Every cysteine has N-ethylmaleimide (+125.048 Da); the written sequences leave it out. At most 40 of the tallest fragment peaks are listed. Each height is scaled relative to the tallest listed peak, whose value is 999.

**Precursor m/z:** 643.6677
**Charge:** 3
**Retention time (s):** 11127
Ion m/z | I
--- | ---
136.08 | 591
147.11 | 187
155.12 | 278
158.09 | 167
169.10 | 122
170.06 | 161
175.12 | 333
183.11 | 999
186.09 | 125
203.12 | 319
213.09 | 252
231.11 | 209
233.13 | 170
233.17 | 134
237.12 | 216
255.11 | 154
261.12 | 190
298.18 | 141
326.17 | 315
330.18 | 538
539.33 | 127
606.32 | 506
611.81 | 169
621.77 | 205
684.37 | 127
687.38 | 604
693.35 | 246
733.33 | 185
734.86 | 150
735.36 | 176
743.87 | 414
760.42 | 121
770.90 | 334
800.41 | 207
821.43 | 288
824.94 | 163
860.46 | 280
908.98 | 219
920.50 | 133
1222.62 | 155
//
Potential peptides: {"[+26.0157]-VGFITYNSTVHFYNIK": 0.85}
Explained intensity: 41% | Backbone bonds with an ion: 8 of 15 | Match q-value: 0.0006 | Organism: Drosophila melanogaster
Annotation:
* 136.08 = immonium Y
* 147.11 = y1
* 155.12 = a2
* 183.11 = b2
* 330.18 = b3
* 611.81 = y10^2+
* 684.37 = y5
* 693.35 = y11^2+
* 735.36 = y12-NH3^2+
* 743.87 = y12^2+
* 800.41 = y13^2+
* 920.50 = y7
* 1222.62 = y10

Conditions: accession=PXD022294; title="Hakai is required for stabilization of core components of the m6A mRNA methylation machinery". The analysed material came from Drosophila melanogaster. Digestion of the proteins employed trypsin. Spectra were acquired by HCD fragmentation; the instrument was Q Exactive Plus.